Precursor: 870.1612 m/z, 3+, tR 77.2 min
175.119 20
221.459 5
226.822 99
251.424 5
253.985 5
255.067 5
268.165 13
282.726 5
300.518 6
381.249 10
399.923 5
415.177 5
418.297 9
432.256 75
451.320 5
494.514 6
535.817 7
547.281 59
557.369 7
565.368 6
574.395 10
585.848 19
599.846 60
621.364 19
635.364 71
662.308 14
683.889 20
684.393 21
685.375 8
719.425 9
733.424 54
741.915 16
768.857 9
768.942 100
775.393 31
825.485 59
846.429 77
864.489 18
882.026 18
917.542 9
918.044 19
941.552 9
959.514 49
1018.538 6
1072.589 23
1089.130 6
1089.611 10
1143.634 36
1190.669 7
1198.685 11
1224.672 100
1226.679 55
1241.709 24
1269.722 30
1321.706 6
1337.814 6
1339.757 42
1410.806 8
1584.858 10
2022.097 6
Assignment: (tmtpro)-LRPPSQSQAPVALIAIDDASVR, 0.99
PTMs: a TMTpro tag on the N-terminus | Formula: C108[13C]7H195N31[15N]2O35 | Theoretical neutral mass: 2607.4669 Da | Error: -2.0 ppm | Bond coverage: 15 of 21 | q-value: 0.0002 | Neutral mass: 2607.462 Da | Order taken from the database: P3-S7, A19-V21
Annotated peaks:
- 175.119: y1+
- 432.256: y4+
- 547.281: y5+
- 662.308: y6+
- 775.393: y7+
- 846.429: y8+
- 959.514: y9+
- 1072.589: y10+
- 1143.634: y11+
- 1339.757: y13+
- 418.297: b1+
- 574.395: b2+
- 535.817: b7++
- 1198.685: b8+
- 599.846: b8++
- 1269.722: b9+
- 635.364: b9++
- 683.889: b10++
- 733.424: b11++
- 768.942: b12++
- 825.485: b13++
- 882.026: b14++
- 917.542: b15++
- 557.369: b2-NH3+
- 864.489: parent-NH3+++
- 268.165: int APV
- 381.249: int PVAL
- 565.368: int PVALIA
- 684.393: b10++ isotope
- 918.044: b15++ isotope

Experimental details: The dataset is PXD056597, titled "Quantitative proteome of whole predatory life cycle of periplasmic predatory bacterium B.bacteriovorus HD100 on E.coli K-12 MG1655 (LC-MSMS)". Sample source (organism): Bdellovibrio bacteriovorus HD100. Experimental condition: strain: HD100 and K-12 MG1655; material: cell pellet; genotype: wild type; medium: Ca/HEPES buffer. Proteins were proteolysed with trypsin. For these measurements the instrument was Orbitrap Fusion Lumos.